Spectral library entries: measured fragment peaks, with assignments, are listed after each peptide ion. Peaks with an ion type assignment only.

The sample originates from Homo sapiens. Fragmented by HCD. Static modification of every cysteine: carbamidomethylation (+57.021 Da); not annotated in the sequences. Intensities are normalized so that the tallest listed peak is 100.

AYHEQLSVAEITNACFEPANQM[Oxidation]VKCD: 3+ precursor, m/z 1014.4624
(102.056,13) (Imm-E) / (110.072,28) (Imm-H) / (120.081,32) (Imm-F) / (133.043,32) (Imm-C(cam)) / (136.076,26) (Imm-Y)
(169.097,16) (int(PA)) / (186.089,14) (int(NA)) / (197.129,13) (int(IT-H2O)) / (201.087,24) (int(AE)) / (215.139,19) (int(IT))
(216.098,24) (int(TN)) / (232.076,12) (int(AC)) / (243.110,11) (int(NQ)) / (280.111,24) (int(CF-CO)) / (283.141,23) (int(PAN))
(287.135,25) (int(TNA)) / (294.076,69) (y2) / (308.107,18) (int(CF)) / (346.118,10) (int(NAC)) / (372.166,37) (b3)
(395.165,10) (int(HEQ)) / (411.198,26) (int(PANQ)) / (422.170,70) (y3) / (437.150,18) (int(CFE)) / (501.207,24) (b4)
(521.237,14) (y4) / (539.736,26) (y9^2) / (558.234,26) (int(YHEQ)) / (564.772,15) (b10^2) / (629.266,42) (b5)
(657.304,28) (int(PANQM[Oxidation]V)) / (668.272,23) (y5) / (671.840,14) (b12^2) / (742.351,71) (b6) / (764.371,27) (b14^2)
(811.374,36) (b7-H2O) / (829.383,39) (b7) / (910.446,56) (b8-H2O) / (928.453,41) (b8) / (999.489,59) (b9)
(1078.466,100) (y9) / (1128.532,91) (b10) / (1207.517,13) (y10) / (1241.614,30) (b11) / (1354.571,12) (y11)
Conf.: very high, 99%